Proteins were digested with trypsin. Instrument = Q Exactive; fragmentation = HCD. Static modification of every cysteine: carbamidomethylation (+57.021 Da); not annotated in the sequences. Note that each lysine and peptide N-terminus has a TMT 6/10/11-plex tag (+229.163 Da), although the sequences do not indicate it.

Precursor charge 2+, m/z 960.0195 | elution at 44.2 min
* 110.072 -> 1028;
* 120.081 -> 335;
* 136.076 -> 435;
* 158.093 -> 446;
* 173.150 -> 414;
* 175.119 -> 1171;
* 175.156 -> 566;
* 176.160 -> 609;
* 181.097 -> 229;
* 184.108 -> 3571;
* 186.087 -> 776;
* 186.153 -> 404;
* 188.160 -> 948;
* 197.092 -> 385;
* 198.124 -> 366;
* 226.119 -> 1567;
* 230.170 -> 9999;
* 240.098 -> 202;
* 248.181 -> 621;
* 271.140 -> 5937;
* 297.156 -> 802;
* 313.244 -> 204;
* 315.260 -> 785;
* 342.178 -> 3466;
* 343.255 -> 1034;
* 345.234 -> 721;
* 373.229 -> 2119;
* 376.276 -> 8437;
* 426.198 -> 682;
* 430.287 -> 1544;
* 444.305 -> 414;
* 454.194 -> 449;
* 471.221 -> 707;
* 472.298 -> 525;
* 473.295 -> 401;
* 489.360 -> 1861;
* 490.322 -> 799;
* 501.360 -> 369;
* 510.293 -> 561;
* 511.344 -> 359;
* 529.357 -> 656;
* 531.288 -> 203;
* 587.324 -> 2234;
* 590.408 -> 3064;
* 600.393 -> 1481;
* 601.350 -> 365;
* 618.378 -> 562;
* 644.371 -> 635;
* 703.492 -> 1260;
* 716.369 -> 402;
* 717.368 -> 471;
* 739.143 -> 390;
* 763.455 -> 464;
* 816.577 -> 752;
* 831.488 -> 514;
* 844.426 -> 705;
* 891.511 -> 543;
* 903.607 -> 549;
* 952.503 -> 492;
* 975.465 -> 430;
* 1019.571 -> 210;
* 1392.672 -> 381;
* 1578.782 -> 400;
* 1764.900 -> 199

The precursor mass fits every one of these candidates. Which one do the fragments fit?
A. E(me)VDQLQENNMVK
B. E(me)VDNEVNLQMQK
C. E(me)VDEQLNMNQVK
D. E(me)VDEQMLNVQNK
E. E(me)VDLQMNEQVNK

D.

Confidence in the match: 90%
Fragment matches: intact tag 230.170, int NVQ 342.178, a1 345.234, b1 373.229, y1 376.276, a2 444.305, b2 472.298, y2-NH3 473.295, y2 490.322, b3 587.324, y3-NH3 601.350, y3 618.378, b4 716.369, y5 831.488, b5 844.426, b6 975.465